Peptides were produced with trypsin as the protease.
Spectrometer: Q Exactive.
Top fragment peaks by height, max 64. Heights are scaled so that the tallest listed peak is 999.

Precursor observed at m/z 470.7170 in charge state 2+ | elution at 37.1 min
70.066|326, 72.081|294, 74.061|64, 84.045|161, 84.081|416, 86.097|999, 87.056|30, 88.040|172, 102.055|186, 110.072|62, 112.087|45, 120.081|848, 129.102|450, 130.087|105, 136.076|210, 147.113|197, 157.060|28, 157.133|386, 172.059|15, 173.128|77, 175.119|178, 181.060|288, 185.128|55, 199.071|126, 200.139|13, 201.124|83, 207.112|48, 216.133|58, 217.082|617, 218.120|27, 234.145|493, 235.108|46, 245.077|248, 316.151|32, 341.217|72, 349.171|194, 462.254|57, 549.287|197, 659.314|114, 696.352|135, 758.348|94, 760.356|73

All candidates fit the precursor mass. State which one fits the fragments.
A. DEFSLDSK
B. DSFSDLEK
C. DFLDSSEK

Answer A: DEFSLDSK. The number of matched b and y ions is 7 for A, 1 for B and 1 for C.

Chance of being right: 0.99
Ion assignments:
m/z 84.045: immonium E-H2O
m/z 84.081: immonium K-NH3
m/z 86.097: immonium L/I
m/z 88.040: a1+
m/z 102.055: immonium E
m/z 120.081: immonium F
m/z 129.102: y1-H2O+
m/z 130.087: y1-NH3+
m/z 147.113: y1+
m/z 173.128: internal SL-CO
m/z 201.124: internal SL
m/z 207.112: internal FS-CO
m/z 216.133: y2-H2O+
m/z 217.082: a2+
m/z 234.145: y2+
m/z 235.108: internal FS
m/z 245.077: b2+
m/z 316.151: internal SLD
m/z 349.171: y3+
m/z 462.254: y4+
m/z 549.287: y5+
m/z 696.352: y6+